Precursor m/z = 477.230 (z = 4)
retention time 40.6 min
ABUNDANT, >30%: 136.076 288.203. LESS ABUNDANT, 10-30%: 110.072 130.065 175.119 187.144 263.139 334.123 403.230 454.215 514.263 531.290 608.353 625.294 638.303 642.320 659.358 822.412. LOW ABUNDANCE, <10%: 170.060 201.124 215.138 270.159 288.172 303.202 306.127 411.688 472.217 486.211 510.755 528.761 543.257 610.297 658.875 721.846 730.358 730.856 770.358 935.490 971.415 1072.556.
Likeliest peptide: M(+15.99)WIYSHHIYQQDLR (90%)
Theoretical neutral mass: 1904.8992 Da; Matched intensity: 66%; Bond coverage: 9 of 13; Taxon: Homo sapiens; Observed mass: 1904.891 Da; Order not shown by the fragments: M1-W2, Y4-H6, Y9-Q10
Annotation: 110.072 -> imm H; 136.076 -> imm Y; 175.119 -> y1; 288.203 -> y2; 306.127 -> a2; 334.123 -> b2; 403.230 -> y3; 486.211 -> b7^2; 514.263 -> y4-17; 531.290 -> y4; 642.320 -> y5-17; 721.846 -> y11-17^2; 730.358 -> y11^2; 730.856 -> y11^2 iso1; 770.358 -> b6-64; 822.412 -> y6; 935.490 -> y7; 971.415 -> b7; 1072.556 -> y8

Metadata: The sample material stems from Homo sapiens. Proteolysis: trypsin. Fragmentation type: HCD.